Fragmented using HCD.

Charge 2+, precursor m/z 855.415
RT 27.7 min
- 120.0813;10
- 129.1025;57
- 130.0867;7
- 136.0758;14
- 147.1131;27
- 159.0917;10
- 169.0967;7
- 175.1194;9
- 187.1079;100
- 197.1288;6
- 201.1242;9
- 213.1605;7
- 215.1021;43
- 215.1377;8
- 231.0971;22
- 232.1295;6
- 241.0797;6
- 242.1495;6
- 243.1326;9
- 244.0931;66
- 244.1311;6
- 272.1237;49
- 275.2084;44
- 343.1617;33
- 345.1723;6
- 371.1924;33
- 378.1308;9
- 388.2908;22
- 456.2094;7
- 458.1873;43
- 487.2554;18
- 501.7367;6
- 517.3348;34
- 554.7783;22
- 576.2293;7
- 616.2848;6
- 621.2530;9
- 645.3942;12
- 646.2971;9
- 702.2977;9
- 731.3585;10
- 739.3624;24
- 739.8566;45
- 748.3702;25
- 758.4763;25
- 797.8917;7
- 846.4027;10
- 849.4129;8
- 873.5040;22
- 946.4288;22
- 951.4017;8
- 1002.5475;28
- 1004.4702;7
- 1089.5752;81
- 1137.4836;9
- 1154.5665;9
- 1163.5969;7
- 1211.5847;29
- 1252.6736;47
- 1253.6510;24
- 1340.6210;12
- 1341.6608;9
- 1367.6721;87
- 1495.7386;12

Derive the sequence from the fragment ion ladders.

Precursor m/z 855.415 at 2+ works out to 1708.815 Da neutral mass.

y ladder, read from the C-terminal end, beginning with water plus a proton (19.018):
y1 147.1131: +128.0953 = K
y2 275.2084: +128.0953 = K
y3 388.2908: +113.0824 = L/I
y4 517.3348: +129.0440 = E
y5 645.3942: +128.0594 = Q
y6 758.4763: +113.0821 = L/I
y7 873.5040: +115.0277 = D
y8 1002.5475: +129.0435 = E
y9 1089.5752: +87.0277 = S
y11 1367.6721: +278.0969 = possibly D + Y, or F + M (order not shown)
y12 1495.7386: +128.0665 = Q
End of the y ladder to MH+: 214.08 = possibly D + V (order not shown)

b series, read from the N-terminus, starting from a proton (1.007):
b2 215.1021: +214.0948 = possibly D + V (order not shown)
b3 343.1617: +128.0596 = Q
b4 458.1873: +115.0256 = D
b5 621.2530: +163.0657 = Y

Result: [gap 214.0948]QDYSEDLQELKK, incomplete where a mass is shown. Leu and Ile weigh the same, so both are written L.

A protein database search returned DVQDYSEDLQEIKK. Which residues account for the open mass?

The gap of 214.0948 is DV, calculated 214.095.
Peptide mass: 1708.816 Da (calculated).

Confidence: very strong
Assigned peaks: 129.10 -> y1-H2O+; 130.09 -> y1-NH3+; 136.08 -> imm(Y); 147.11 -> y1+; 187.11 -> a2+; 215.10 -> b2+; 215.14 -> EI-CO internal; 242.15 -> LQ internal; 243.13 -> EI internal; 244.09 -> QD internal; 275.21 -> y2+; 343.16 -> b3+; 371.19 -> LQE internal; 388.29 -> y3+; 458.19 -> b4+; 517.33 -> y4+; 621.25 -> b5+; 645.39 -> y5+; 739.36 -> y12-H2O++; 739.86 -> y12-NH3++; 748.37 -> y12++; 758.48 -> y6+; 846.40 -> precursor-H2O++; 873.50 -> y7+; 1002.55 -> y8+; 1089.58 -> y9+; 1367.67 -> y11+; 1495.74 -> y12+